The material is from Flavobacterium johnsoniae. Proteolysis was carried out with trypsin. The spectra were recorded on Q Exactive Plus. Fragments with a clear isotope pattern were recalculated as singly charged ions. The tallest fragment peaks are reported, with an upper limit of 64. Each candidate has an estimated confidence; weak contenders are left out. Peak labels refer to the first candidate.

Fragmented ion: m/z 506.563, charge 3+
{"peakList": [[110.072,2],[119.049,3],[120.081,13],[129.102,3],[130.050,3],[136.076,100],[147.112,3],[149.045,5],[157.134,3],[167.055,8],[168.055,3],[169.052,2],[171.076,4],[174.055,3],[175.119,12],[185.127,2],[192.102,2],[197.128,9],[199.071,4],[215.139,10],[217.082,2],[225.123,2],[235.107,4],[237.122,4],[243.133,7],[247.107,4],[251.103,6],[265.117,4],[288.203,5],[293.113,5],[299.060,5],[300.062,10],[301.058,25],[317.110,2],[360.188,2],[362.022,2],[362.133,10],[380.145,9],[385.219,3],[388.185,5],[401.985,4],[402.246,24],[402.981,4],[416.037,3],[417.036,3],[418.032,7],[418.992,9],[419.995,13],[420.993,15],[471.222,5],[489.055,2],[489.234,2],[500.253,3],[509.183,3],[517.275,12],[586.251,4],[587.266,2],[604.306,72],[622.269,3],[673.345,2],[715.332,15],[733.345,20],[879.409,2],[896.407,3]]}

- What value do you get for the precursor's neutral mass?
  The expression (m/z − 1.00728) × 3 evaluates to 1516.667 Da.

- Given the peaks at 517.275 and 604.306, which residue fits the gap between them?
  Gap of 87.031 observed, consistent with residue mass 87.032 for serine (S).

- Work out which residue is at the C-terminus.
  R, arginine.

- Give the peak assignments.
  immonium Y: 136.076
y(1): 175.119
internal TD-H2O: 199.071
a(2): 215.139
internal TD: 217.082
b(2)-H2O: 225.123
internal YT-CO: 237.122
b(2): 243.133
internal YT-H2O: 247.107
internal YT: 265.117
y(2): 288.203
internal YE: 293.113
internal SDN: 317.110
internal YTD-H2O: 362.133
internal YTD: 380.145
y(3)-NH3: 385.219
b(3)-H2O: 388.185
y(3): 402.246
b(4)-H2O: 489.234
y(4)-NH3: 500.253
internal TDYE: 509.183
y(4): 517.275
y(5): 604.306
b(5): 622.269
y(6)-H2O: 715.332
y(6): 733.345
y(7): 896.407

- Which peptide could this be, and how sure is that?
  ELYTDYESDNLR
Certainty: 99%